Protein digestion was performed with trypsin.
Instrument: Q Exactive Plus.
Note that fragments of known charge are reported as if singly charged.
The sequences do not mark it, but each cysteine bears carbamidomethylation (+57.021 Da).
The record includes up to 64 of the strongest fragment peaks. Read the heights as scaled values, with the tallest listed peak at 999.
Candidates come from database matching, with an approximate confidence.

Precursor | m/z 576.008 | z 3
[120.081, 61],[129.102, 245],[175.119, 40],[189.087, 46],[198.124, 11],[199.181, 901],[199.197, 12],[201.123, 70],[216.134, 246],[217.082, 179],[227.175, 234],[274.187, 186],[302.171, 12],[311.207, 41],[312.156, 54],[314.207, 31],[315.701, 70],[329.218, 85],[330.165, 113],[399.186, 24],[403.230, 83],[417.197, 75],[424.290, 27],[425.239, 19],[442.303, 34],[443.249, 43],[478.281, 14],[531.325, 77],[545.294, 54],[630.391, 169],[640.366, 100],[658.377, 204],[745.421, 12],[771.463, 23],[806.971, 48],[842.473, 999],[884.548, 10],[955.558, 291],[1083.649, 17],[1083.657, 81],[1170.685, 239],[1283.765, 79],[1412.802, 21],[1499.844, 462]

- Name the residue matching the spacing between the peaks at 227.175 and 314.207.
  A difference of 87.032 is observed; it matches serine (S), residue mass 87.032.

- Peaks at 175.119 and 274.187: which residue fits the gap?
  The distance between the peaks is 99.068, which fits the residue mass of valine (V), 99.068.

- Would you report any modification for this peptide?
  Negative.

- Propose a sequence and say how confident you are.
  IISEISKLPDVKEVR
How sure: secure

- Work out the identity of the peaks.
  842.473 (y7) | 199.181 (a2) | 1499.844 (y13) | 955.558 (y8) | 216.134 (int(SK)) | 1170.685 (y10) | 227.175 (b2) | 274.187 (y2) | 217.082 (int(SE)) | 630.391 (y5) | 330.165 (int(ISE)) | 329.218 (int(ISK)) | 403.230 (y3) | 1283.765 (y11) | 531.325 (y4) | 417.197 (int(SEIS)) | 315.701 (y5^2+) | 201.123 (int(IS)) | 312.156 (int(PDV)) | 806.971 (y14^2+) | 189.087 (int(SE-CO)) | 443.249 (b4) | 311.207 (int(ISK-H2O)) | 175.119 (y1) | 442.303 (int(ISKL)) | 314.207 (b3) | 771.463 (b7) | 1412.802 (y12) | 425.239 (b4-H2O) | 1083.649 (y9) | 478.281 (y8^2+) | 745.421 (y6) | 198.124 (int(SK-H2O)) | 884.548 (b8)

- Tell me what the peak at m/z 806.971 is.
  The peak at m/z 806.971 is y14^2+: the last 14 residues (ISEISKLPDVKEVR), charge 2+.

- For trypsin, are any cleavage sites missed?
  2 left uncut: after K7 and K12.

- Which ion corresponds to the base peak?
  The ion y7 accounts for m/z 842.473: the last 7 residues (PDVKEVR), charge 1+.